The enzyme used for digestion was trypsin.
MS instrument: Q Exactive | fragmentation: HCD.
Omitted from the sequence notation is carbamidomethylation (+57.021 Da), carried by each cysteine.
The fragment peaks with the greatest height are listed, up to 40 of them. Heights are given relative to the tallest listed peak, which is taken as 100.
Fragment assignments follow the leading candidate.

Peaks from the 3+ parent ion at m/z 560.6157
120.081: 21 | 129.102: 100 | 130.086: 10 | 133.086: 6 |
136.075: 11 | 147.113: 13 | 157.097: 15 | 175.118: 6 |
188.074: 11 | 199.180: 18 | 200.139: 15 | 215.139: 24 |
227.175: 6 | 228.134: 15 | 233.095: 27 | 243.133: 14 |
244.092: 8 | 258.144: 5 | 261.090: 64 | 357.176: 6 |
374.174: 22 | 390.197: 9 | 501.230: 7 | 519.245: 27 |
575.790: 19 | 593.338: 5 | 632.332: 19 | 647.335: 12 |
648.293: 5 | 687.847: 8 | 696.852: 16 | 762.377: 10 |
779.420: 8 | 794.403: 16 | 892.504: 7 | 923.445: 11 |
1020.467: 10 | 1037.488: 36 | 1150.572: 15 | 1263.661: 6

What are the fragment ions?
m/z 120.081: imm F
m/z 129.102: a2
m/z 130.086: y1-17
m/z 147.113: y1
m/z 157.097: b2
m/z 199.180: internal II-28
m/z 200.139: internal IN-28
m/z 215.139: internal EI-28
m/z 227.175: internal II
m/z 228.134: internal IN
m/z 233.095: internal ME-28
m/z 243.133: internal EI
m/z 244.092: internal NE
m/z 258.144: y2-18
m/z 261.090: internal ME
m/z 357.176: internal INE
m/z 374.174: internal MEI
m/z 390.197: y3
m/z 501.230: y4-18
m/z 519.245: y4
m/z 575.790: y9^2
m/z 632.332: y10^2
m/z 647.335: y5
m/z 687.847: y11-18^2
m/z 696.852: y11^2
m/z 762.377: y12^2
m/z 794.403: y6
m/z 923.445: y7
m/z 1020.467: y8-17
m/z 1037.488: y8
m/z 1150.572: y9
m/z 1263.661: y10

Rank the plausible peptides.
GVMEIINEFKENEK
Assignment confidence: high, 99%

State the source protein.
MotA/TolQ/ExbB proton channel domain-containing protein (Cthe_0320, A3DC79, Acetivibrio thermocellus), residues 436 to 449.